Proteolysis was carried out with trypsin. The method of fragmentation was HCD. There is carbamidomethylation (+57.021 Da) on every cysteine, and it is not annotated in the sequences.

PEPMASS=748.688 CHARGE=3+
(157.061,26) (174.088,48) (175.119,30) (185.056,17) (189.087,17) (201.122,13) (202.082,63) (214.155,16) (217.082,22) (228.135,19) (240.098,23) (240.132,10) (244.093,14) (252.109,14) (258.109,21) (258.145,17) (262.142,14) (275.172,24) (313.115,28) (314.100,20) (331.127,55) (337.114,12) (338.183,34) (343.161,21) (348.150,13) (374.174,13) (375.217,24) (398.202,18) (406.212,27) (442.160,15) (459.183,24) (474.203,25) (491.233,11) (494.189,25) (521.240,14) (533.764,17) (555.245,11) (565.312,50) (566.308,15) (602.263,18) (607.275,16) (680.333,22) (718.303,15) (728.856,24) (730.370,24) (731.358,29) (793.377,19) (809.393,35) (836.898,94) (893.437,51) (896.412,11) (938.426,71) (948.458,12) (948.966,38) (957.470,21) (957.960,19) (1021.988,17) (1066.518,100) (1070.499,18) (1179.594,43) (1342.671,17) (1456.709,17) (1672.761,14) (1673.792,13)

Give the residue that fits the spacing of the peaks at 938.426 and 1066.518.
The difference is 128.092, which corresponds to lysine (K), residue mass 128.095.

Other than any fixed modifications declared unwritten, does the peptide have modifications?
The answer is no.

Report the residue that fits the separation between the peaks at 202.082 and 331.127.
Measured gap 129.045 versus residue mass 129.043: a match to glutamate (E).

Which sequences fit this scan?
NSEQISENYIKEEDNLYR
Confidence in the match: confident, 99%
Runners-up: -

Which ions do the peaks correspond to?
[(174.09, "a2"), (175.12, "y1"), (185.06, "b2-17"), (189.09, "int. SE-28"), (201.12, "int. IS"), (202.08, "b2"), (217.08, "int. SE"), (228.14, "int. NL"), (240.10, "int. EQ-18"), (244.09, "int. EN"), (258.11, "int. EQ"), (258.15, "int. KE"), (313.12, "b3-18"), (314.10, "b3-17"), (331.13, "b3"), (338.18, "y2"), (343.16, "int. DNL"), (442.16, "b4-17"), (459.18, "b4"), (494.19, "int. SENY"), (533.76, "y8^2"), (555.25, "b5-17"), (565.31, "y4"), (680.33, "y5"), (728.86, "y11^2"), (793.38, "y12^2"), (809.39, "y6"), (836.90, "y13^2"), (893.44, "y14^2"), (938.43, "y7"), (948.46, "y15-18^2"), (948.97, "y15-17^2"), (957.47, "y15^2"), (1021.99, "y16^2"), (1066.52, "y8"), (1179.59, "y9"), (1342.67, "y10"), (1456.71, "y11"), (1672.76, "y13")]

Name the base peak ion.
m/z 1066.518 is due to y8, that is, the last 8 residues (KEEDNLYR), charge 1+.